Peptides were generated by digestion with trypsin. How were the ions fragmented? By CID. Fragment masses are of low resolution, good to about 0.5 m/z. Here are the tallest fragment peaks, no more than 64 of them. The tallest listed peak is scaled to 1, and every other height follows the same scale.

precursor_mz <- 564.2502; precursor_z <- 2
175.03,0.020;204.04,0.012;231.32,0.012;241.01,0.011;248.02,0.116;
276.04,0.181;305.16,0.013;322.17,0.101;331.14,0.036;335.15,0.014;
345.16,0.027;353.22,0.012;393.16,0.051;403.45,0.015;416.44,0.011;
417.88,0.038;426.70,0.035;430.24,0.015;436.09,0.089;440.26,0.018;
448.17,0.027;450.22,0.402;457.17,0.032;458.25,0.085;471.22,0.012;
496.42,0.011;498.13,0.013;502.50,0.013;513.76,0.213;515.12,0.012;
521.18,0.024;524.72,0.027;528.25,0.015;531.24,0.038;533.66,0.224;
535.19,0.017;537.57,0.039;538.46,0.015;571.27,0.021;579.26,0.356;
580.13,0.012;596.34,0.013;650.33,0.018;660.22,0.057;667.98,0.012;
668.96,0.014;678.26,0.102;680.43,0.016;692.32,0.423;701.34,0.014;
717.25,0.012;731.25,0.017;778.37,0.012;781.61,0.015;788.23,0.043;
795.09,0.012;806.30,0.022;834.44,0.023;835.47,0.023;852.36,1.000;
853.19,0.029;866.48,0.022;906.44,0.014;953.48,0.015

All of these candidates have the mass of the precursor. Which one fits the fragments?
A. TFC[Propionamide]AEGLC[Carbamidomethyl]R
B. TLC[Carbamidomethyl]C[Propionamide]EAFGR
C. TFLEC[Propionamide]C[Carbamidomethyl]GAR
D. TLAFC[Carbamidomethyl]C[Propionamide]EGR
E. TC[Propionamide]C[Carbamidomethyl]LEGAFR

TC[Propionamide]C[Carbamidomethyl]LEGAFR, option E. Matched b and y ions: 8 for A, 7 for B, 4 for C, 5 for D and 14 for E.

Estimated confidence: fairly confident
Ions assigned:
- 248.02: a(2)
- 276.04: b(2)
- 322.17: y(2)
- 393.16: y(3)
- 426.70: y(7)(2+)
- 436.09: b(3)
- 450.22: y(4)
- 513.76: y(8)(2+)
- 521.18: a(4)
- 531.24: b(4)-18
- 579.26: y(5)
- 580.13: y(5)+i
- 660.22: b(5)-18
- 678.26: b(5)
- 692.32: y(6)
- 788.23: b(7)-18
- 806.30: b(7)
- 834.44: y(7)-18
- 852.36: y(7)
- 853.19: y(7)+i